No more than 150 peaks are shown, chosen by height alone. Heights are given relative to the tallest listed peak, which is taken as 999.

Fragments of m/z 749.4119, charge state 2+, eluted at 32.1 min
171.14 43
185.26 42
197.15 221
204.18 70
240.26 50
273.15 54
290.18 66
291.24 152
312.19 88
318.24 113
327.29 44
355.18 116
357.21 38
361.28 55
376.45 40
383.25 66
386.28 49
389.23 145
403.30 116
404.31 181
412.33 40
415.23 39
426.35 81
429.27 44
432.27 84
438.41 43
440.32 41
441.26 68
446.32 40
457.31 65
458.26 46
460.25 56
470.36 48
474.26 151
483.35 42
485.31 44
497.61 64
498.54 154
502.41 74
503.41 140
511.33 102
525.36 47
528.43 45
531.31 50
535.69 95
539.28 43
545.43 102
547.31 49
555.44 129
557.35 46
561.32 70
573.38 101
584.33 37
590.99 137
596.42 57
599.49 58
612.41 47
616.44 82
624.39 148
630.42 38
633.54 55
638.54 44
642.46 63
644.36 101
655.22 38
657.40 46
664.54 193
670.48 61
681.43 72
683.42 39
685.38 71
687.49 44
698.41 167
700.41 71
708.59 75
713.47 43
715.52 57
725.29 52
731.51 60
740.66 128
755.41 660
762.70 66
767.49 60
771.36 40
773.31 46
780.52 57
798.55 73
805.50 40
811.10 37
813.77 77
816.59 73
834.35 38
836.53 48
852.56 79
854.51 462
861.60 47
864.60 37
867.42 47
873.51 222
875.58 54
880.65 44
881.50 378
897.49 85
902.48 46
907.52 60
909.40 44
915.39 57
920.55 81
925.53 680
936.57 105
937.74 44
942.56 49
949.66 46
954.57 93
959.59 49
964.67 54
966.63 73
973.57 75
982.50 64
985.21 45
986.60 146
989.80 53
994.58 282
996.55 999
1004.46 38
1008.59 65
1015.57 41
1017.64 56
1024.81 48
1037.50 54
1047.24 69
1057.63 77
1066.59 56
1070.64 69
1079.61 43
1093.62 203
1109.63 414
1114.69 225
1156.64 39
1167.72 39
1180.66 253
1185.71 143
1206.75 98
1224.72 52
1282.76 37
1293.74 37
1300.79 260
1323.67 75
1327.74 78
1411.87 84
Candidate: VAFALAAVGHEGSIR (0.99)
Modified residues: none
Calculated mass: 1496.8100 Da
Share of listed intensity explained: 40%
Fragment assignments: y4 432.27, y5 561.32, y6 698.41, y7 755.41, y8 854.51, y9 925.53, y10 996.55, y11 1109.63, y12 1180.66, y12^2 590.99, y13 1327.74, y13^2 664.54, b2 171.14, b3 318.24, b4 389.23, b5 502.41, b6 573.38, b7 644.36, b11 1066.59, b14 1323.67, y3-18 357.21, y4-17 415.23, y8-18 836.53, y9-18 907.52, a3 290.18, a4 361.28, a5 474.26, a6 545.43, a7 616.44, b6-18 or y11^2 555.44, precursor-18^2 740.66

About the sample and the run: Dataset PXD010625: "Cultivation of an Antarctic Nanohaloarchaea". The sample: run type: fraction series; organism: Candidatus Nanohaloarchaeum antarcticus with Halorubrum lacusprofundi (enrichment co-culture); material: cells (whole cell protein extract); extract: SDS-PAGE gel slice, in-gel trypsin digest; fraction: gel slice below 52 kDa. The digest was prepared with trypsin. The peptides were measured on Orbitrap Fusion Lumos. Low-resolution MS/MS; allow 0.5 m/z on fragment masses.